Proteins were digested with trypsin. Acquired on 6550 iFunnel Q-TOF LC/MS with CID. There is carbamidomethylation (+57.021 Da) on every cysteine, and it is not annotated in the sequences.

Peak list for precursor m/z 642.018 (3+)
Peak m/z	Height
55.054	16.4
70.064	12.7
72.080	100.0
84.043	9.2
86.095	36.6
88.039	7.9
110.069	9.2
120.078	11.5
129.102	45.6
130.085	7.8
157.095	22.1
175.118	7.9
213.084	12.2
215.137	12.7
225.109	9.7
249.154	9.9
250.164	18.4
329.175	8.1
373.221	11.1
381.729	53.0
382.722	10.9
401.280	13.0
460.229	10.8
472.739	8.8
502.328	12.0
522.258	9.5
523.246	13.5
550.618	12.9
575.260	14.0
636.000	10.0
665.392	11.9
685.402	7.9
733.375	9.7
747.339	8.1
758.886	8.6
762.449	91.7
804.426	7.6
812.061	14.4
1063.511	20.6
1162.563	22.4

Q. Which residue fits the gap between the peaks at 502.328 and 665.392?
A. Spacing 163.064 -> tyrosine (Y), residue mass 163.063.

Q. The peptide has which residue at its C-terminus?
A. Arginine, written R.

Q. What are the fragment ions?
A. {"imm(P)": 70.064, "imm(V)": 72.080, "imm(E-H2O)": 84.043, "imm(L/I)": 86.095, "imm(D)": 88.039, "GV-CO internal": 129.102, "GV internal": 157.095, "y1": 175.118, "TI internal": 215.137, "y6-NH3^2+": 373.221, "y6^2+": 381.729, "y3": 401.280, "b8^2+": 460.229, "y4": 502.328, "b10-H2O^2+": 523.246, "precursor-H2O^3+": 636.000, "y5": 665.392, "b6": 733.375, "y6": 762.449, "b7": 804.426, "b10": 1063.511, "b11": 1162.563}

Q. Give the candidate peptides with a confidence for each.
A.
- KAEQYLADSGVPYTIIR (probable)

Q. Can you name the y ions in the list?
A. y1, y3, y4, y5 and y6.

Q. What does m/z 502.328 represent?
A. The annotation at m/z 502.328 is y4, which stands for the last 4 residues (TIIR), charge 1+.